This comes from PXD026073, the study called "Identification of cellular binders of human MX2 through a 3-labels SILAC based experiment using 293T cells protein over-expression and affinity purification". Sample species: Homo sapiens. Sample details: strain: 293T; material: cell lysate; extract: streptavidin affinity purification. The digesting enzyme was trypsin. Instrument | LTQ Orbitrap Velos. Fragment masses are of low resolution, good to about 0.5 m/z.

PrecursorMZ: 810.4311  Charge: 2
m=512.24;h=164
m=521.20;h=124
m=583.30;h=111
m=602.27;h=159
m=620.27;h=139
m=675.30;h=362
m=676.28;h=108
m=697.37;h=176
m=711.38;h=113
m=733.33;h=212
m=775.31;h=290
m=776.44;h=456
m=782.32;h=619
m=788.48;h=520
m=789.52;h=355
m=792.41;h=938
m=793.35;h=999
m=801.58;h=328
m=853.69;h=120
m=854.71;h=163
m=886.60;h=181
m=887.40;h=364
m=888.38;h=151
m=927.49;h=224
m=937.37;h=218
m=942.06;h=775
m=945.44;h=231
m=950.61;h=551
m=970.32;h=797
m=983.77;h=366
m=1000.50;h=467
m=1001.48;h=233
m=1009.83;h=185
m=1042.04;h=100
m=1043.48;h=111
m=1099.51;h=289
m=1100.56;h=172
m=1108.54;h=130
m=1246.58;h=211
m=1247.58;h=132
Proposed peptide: GMGGAFVLVLYDEIK(+8) (likely, 75%); GMGGAFVLVLYDELK(+8) (unlikely, 25%)
The sequence fits with Ile and with Leu.
Precursor neutral mass: 1618.848 Da
Ions assigned for the leading candidate: 512.24 = y4 | 675.30 = y5 +Y | 788.48 = y6 +L | 887.40 = y7 +V | 1000.50 = y8 +L | 1099.51 = y9 +V | 1246.58 = y10 +F | 782.32 = y14(2+) | 521.20 = b6 | 620.27 = b7 +V | 733.33 = b8 +L | 945.44 = b10 +VL | 1108.54 = b11 +Y | 602.27 = b7-18 | 927.49 = b10-18 | 801.58 = precursor-18(2+) | 676.28 = y5 13C | 888.38 = y7 13C | 1001.48 = y8 13C | 1100.56 = y9 13C | 1247.58 = y10 13C